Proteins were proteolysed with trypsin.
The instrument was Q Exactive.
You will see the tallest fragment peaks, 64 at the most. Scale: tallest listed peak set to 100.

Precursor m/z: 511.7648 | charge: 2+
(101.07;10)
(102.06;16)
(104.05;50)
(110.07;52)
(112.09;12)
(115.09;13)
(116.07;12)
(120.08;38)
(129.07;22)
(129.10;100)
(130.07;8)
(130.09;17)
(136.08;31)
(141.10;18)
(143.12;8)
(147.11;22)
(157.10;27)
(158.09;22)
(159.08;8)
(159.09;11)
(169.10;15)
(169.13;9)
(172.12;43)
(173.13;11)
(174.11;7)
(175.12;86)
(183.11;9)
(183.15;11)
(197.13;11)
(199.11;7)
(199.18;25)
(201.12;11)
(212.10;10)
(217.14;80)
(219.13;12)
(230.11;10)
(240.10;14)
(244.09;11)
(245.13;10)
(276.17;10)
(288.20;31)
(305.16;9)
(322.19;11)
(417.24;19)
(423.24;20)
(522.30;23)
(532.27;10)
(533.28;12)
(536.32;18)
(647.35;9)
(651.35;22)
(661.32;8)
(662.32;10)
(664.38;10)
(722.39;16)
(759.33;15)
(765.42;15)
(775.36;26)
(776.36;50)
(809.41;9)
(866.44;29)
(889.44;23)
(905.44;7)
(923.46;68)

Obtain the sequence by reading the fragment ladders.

Charge 2+ and m/z 511.7648 put the neutral mass of the precursor at 1021.515 Da.

From a start of water plus a proton (19.018), the y ions read from the C-terminal end:
y1 175.12: +156.10 = R
y2 322.19: +147.07 = F
y4 522.30: +200.11 = a gap consistent with L/I + S, or T + V
y5 651.35: +129.05 = E
y6 722.39: +71.04 = A
y7 809.41: +87.02 = S
y8 866.44: +57.03 = G
y9 923.46: +57.02 = G
MH+ - last y ion: 99.06 = V

Combined: VGGSAE[gap 200.11]FR. These steps give only the mass of each gap.

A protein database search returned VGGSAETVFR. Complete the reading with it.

TV weighs 200.116, for the gap of 200.11.
Calculated mass 1021.519 Da; observed 1021.515 Da.

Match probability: 99%
Ions assigned: imm E 102.06, imm R-NH3 112.09, imm F 120.08, a(2) 129.10, b(2) 157.10, y(1)-NH3 158.09, y(1) 175.12, y(2)-NH3 305.16, y(2) 322.19, y(4) 522.30, y(5) 651.35, y(6) 722.39, y(7) 809.41, y(8) 866.44, y(9)-H2O 905.44, y(9) 923.46